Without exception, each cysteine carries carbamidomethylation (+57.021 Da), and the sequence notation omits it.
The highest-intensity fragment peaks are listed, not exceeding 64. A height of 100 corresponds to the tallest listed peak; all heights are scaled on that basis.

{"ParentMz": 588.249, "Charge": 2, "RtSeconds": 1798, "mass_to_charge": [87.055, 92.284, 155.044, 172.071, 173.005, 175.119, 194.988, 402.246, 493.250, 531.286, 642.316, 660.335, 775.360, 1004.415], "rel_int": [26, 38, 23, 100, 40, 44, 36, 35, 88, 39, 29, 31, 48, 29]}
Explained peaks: immonium N at 87.055; b2-17 at 155.044; b2 at 172.071; y1 at 175.119; y3 at 402.246; y4 at 531.286; y5-18 at 642.316; y5 at 660.335; y6 at 775.360; y8 at 1004.415
Putative IDs:
1. GNNDDEENLR | 0.99
PTMs: none; Theoretical neutral mass: 1174.4851 Da; Bonds covered: 6 of 9; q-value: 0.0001; From protein: Major facilitator superfamily (MFS) profile domain-containing protein (THAPSDRAFT_22565, B8C1V2); Location: 15-24; Neutral mass: 1174.483 Da; Order taken from the database: G1-N2, N3-D4, N8-L9

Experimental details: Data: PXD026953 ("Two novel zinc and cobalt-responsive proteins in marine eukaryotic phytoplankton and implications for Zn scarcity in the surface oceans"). The enzyme used for digestion was trypsin. The peptides were measured on Q Exactive.